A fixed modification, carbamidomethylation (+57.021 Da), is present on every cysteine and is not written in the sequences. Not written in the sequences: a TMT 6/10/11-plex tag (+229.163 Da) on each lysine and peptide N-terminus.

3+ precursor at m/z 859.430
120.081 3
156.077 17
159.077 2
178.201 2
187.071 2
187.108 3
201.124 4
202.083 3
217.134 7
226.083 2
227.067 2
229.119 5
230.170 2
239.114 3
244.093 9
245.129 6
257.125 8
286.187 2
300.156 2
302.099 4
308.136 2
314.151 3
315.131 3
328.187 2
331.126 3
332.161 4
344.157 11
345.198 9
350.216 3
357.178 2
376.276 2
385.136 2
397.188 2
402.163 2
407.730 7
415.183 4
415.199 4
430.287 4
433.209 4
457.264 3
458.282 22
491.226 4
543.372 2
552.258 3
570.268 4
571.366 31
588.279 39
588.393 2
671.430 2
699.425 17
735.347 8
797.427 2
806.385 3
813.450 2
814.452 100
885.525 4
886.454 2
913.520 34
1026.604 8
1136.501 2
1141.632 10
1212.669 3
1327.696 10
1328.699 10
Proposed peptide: DILQDVLDADLSNEAFPFSTH
Probability: 99%
Also possible: none found
Modifications: only the fixed ones
Theoretical neutral mass: 2575.2645 Da
Protein match: Sarcosine dehydrogenase, mitochondrial (Sardh, Q99LB7)
Protein positions: 693-713
Cleavage: one end was not made by the enzyme
Order taken from the database: S12-E14
Peak assignments:
156.077,y1
257.125,y2
344.157,y3
491.226,y4
588.279,y5
735.347,y6
806.385,y7
1136.501,y10
345.198,b1
458.282,b2
571.366,b3
699.425,b4
814.452,b5
913.520,b6
1026.604,b7
1141.632,b8
1212.669,b9
1327.696,b10
239.114,y2-H2O
570.268,y5-H2O
797.427,b5-NH3
430.287,a2
543.372,a3
671.430,a4
885.525,a6
159.077,int. DA-CO
187.071,int. DA
201.124,int. LS
202.083,int. SN
217.134,int. FP-CO
229.119,int. LD
244.093,int. QD
245.129,int. FP
300.156,int. LDA
302.099,int. DAD
314.151,int. PFS-H2O
315.131,int. NEA
328.187,int. DVL
331.126,int. SNE
332.161,int. PFS
357.178,int. LQD
402.163,int. SNEA
415.183,int. LDAD
433.209,int. PFST
120.081,imm. F
230.170,tag ion
1328.699,b10 isotope

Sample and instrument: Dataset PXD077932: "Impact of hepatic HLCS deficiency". Organism(s): Mus musculus. Conditions of this sample: run type: fraction series; material: liver; genotype: Hlcs floxed; time: 24 h fasted; tmt mix: eGFP-injected control and iCre-injected Hlcs liver knockout; fraction: 2. Proteins were cut into peptides with trypsin. Peptides were fragmented with HCD and the spectra were recorded on Orbitrap Fusion Lumos.